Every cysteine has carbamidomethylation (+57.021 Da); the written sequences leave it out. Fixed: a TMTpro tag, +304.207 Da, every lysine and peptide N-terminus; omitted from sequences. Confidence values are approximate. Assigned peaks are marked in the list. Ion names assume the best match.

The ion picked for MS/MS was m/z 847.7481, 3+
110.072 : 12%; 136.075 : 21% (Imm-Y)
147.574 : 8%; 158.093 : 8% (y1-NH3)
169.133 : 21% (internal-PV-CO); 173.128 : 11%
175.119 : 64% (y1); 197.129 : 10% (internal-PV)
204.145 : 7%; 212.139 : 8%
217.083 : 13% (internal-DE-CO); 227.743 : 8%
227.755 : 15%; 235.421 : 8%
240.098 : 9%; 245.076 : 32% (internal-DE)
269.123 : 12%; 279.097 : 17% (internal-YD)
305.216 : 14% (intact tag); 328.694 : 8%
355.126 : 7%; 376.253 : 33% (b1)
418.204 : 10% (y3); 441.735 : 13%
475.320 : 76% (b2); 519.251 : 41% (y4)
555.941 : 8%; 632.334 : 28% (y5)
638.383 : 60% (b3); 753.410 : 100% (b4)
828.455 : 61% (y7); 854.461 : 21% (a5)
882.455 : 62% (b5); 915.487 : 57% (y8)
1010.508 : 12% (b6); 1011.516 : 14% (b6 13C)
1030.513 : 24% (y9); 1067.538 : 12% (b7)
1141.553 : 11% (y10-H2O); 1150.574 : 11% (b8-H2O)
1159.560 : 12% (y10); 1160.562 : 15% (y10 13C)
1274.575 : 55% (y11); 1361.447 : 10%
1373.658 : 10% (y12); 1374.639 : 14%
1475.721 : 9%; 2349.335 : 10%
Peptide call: AVYDEQGTVDEDSPVLTQDR [0.99]
Modifications: only the fixed ones | Formula: C101[13C]7H170N26[15N]2O42 | Cleavages seen: 17 of 19 | Measured neutral mass: 2540.222 Da | Stretches of unproven order: P14-V15, Q18-D19

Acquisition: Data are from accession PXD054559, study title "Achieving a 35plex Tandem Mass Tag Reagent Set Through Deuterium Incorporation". Sample from Homo sapiens. The protease here was trypsin. MS2 fragmentation method: HCD.